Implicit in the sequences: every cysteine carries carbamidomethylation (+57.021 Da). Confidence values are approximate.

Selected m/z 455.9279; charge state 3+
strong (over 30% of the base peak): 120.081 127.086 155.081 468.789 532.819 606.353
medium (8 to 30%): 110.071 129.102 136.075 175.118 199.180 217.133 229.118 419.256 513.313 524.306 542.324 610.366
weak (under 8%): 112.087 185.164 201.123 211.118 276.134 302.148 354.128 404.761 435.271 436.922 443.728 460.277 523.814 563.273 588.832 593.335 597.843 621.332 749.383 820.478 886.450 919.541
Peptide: GPFQVARPPIRQ
Confidence: weak, 50%
Could also be: GPFQVARPPLRQ - weak, 50%
Mass alone cannot separate the I and L versions.
Measured neutral mass: 1364.762 Da
Peak assignments (best match): 513.31 y4, 610.37 y5 +P, 419.26 y7²⁺ +AR, 468.79 y8²⁺ +V, 532.82 y9²⁺ +Q, 606.35 y10²⁺ +F, 436.92 y11³⁺ +P, 155.08 b2 +GP, 302.15 b3 +F, 593.34 y5-NH3, 820.48 y7-NH3, 919.54 y8-NH3, 460.28 y8-NH3²⁺, 524.31 y9-NH3²⁺, 597.84 y10-NH3²⁺, 127.09 a2, 276.13 FQ internal, 112.09 immonium R-NH3, 120.08 immonium F

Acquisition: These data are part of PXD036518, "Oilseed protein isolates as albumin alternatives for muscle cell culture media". Sample conditions: organism: Brassica napus; material: rapeseed protein isolate; extract: alkaline extraction, acid precipitation, soluble at pH 7.2, ultrafiltration 3 kDa. enzyme=trypsin. Spectra were acquired by HCD fragmentation; the instrument was Orbitrap Exploris 480.